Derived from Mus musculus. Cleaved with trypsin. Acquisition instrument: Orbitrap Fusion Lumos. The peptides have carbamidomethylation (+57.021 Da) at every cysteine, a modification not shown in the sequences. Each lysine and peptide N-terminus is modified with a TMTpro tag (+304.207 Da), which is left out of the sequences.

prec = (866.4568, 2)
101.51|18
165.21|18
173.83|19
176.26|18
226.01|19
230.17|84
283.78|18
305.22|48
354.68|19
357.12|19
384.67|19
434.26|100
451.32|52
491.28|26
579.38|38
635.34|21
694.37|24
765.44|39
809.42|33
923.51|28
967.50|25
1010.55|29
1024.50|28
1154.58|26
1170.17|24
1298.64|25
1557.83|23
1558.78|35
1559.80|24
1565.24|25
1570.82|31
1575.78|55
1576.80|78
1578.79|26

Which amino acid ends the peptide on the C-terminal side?
Residue: lysine (K).

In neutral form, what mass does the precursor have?
1730.899 Da, the result of (m/z minus 1.00728) times 2.

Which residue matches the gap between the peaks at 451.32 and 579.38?
Gap 128.06: glutamine (Q), residue mass 128.06.

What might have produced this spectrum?
EGSGSSGTGEQK
Posterior probability: 0.99
Other contenders: n/a

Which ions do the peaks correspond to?
305.22 = whole tag, 434.26 = b1, 451.32 = y1, 491.28 = b2, 579.38 = y2, 635.34 = b4, 765.44 = y4, 923.51 = y6, 1010.55 = y7, 1024.50 = b9, 1154.58 = y9, 1298.64 = y11

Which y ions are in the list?
y1, y2, y4, y6, y7, y9 and y11.

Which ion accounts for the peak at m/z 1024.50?
That peak, m/z 1024.50, is b9: the first 9 residues (EGSGSSGTG), charge 1+.